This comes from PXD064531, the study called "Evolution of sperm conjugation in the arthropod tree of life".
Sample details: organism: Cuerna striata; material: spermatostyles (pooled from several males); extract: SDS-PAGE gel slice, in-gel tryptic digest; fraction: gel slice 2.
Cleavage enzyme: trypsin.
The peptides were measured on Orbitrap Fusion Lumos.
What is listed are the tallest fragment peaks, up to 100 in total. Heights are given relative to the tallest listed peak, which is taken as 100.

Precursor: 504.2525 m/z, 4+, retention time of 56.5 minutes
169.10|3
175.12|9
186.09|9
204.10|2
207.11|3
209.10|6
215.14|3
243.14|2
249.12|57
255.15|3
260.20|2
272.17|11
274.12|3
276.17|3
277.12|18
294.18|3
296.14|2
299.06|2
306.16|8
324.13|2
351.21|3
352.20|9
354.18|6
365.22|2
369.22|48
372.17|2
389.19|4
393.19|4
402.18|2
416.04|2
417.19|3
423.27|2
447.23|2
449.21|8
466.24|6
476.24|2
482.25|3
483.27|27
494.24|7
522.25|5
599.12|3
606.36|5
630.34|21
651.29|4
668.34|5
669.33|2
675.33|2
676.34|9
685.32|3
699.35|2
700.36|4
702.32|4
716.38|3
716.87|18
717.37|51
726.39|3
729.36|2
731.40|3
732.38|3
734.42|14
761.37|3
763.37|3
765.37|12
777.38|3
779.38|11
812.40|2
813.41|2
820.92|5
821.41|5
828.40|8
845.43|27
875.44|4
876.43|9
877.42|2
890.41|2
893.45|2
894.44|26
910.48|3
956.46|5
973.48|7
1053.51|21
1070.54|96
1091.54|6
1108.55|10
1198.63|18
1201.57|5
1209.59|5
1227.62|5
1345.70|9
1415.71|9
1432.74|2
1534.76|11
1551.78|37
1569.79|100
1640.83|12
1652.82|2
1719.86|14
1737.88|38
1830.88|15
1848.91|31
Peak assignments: 175.12 = y1; 272.17 = y2; 369.22 = y3; 483.27 = y4; 630.34 = y5; 717.37 = y6; 845.43 = y7; 973.48 = y8; 1070.54 = y9; 1198.63 = y10; 1345.70 = y11; 1432.74 = y12; 716.87 = y12++; 1569.79 = y13; 1640.83 = y14; 820.92 = y14++; 1737.88 = y15; 277.12 = b2; 255.15 = y2-NH3; 351.21 = y3-H2O; 352.20 = y3-NH3; 466.24 = y4-NH3; 699.35 = y6-H2O; 828.40 = y7-NH3; 956.46 = y8-NH3; 1053.51 = y9-NH3; 1415.71 = y12-NH3; 1551.78 = y13-H2O; 812.40 = y14-NH3++; 1719.86 = y15-H2O; 1848.91 = y16-H2O; 651.29 = b6-H2O; 249.12 = a2; 169.10 = internal PA; 209.10 = internal AH; 276.17 = internal FK; 296.14 = internal AHS; 306.16 = internal PAH; 354.18 = internal PQQ; 372.17 = internal HSF; 393.19 = internal PAHS; 702.32 = internal PQQSFN
Best hit: FEPAHSFKPQQSFNPPR (almost certain)
Molecular formula: C93H132N26O25
Theoretical neutral mass: 2012.9857 Da
Precursor mass error: -2.4 ppm
Intensity explained: 73%
Bond coverage: 15 of 16
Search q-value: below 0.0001
From protein: Protein FAM154B (g.17427, A0A1B6FNK7)
Observed mass: 2012.981 Da
Stretches of unproven order: F1-E2